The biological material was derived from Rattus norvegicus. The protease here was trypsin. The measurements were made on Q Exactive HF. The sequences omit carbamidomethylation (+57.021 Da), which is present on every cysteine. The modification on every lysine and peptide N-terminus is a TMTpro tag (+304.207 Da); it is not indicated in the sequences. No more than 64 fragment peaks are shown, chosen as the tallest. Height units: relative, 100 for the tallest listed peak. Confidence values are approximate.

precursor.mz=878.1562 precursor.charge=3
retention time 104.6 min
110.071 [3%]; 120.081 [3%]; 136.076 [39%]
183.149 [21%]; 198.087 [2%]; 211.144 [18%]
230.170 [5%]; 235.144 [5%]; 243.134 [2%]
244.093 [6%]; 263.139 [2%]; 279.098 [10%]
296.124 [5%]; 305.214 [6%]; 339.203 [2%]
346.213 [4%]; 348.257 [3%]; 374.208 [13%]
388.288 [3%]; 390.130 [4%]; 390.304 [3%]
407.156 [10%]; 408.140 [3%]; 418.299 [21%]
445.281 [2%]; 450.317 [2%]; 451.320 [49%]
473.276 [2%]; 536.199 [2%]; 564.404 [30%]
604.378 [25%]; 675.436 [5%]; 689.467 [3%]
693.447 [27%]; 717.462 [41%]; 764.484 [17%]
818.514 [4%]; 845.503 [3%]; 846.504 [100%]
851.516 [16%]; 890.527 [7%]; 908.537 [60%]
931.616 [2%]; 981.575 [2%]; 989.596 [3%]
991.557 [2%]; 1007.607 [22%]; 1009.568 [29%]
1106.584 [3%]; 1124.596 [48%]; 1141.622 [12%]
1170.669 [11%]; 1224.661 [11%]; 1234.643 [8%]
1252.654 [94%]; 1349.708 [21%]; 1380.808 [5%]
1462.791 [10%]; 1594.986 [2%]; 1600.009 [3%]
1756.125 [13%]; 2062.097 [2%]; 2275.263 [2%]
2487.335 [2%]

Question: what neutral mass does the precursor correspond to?
The calculation (m/z − 1.00728) × 3 returns 2631.447 Da.

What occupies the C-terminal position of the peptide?
Lysine, symbol K.

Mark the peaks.
* 136.08 = immonium Y
* 183.15 = int. PL-CO
* 211.14 = int. PL
* 235.14 = int. YV-CO
* 243.13 = int. LE
* 244.09 = int. DQ
* 263.14 = int. YV
* 279.10 = int. YD
* 305.21 = cleaved tag
* 339.20 = int. QPL
* 374.21 = int. PLY
* 390.13 = int. EYD-H2O
* 390.30 = a_1
* 407.16 = int. YDQ
* 408.14 = int. EYD
* 418.30 = b_1
* 451.32 = y_1
* 473.28 = int. PLYV
* 536.20 = int. EYDQ
* 564.40 = y_2
* 604.38 = b_2
* 675.44 = y_3-H2O
* 689.47 = a_3
* 693.45 = y_3
* 717.46 = b_3
* 764.48 = y_4
* 818.51 = a_4
* 846.50 = b_4
* 851.52 = y_5
* 890.53 = y_6-H2O
* 908.54 = y_6
* 981.58 = a_5
* 989.60 = y_7-H2O
* 991.56 = b_5-H2O
* 1007.61 = y_7
* 1009.57 = b_5
* 1106.58 = b_6-H2O
* 1124.60 = b_6
* 1170.67 = y_8
* 1224.66 = a_7
* 1234.64 = b_7-H2O
* 1252.65 = b_7
* 1349.71 = b_8
* 1380.81 = y_10
* 1462.79 = b_9

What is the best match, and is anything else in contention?
IWLEYDQPLYVGSAELK - 0.99

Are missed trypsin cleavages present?
No missed sites.

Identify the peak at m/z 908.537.
At m/z 908.537: y_6, corresponding to the last 6 residues (GSAELK), charge 1+.

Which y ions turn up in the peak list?
y1, y2, y3, y4, y5, y6, y7, y8 and y10.